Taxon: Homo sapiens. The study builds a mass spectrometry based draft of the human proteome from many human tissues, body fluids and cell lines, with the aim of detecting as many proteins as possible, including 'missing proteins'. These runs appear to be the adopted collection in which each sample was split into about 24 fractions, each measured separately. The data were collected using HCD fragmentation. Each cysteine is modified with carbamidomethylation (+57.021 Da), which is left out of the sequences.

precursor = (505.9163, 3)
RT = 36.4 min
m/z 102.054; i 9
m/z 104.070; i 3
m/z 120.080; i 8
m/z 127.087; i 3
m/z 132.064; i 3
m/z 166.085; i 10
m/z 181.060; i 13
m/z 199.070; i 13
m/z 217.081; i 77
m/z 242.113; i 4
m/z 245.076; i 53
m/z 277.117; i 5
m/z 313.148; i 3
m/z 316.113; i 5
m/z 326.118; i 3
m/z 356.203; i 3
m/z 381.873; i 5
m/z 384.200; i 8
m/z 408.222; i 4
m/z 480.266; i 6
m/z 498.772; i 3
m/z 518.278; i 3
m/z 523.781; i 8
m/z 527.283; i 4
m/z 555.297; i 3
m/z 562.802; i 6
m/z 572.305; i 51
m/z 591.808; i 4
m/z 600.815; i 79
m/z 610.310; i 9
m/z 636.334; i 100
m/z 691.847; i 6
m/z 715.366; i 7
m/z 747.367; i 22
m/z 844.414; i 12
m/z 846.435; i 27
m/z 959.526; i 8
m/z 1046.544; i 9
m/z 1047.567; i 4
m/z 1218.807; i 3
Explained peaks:
636.33,y11++
600.82,y10++
217.08,a2
245.08,b2
572.31,y9++
846.44,y6
747.37,y5
166.09,y1
610.31,y4
102.05,E immonium
1046.54,y8
959.53,y7
120.08,F immonium
523.78,y8++
691.85,y12-H2O++
480.27,y7++
316.11,b3
591.81,y10-H2O++
242.11,internal GPS
313.15,internal AGPS
326.12,y2
Sequences that fit:
#1 DEAGPSIVHRKCF 99%
Modified residues: only the fixed ones
Theoretical neutral mass: 1514.7300 Da
Residues the ladder does not order: D1-E2, R10-K11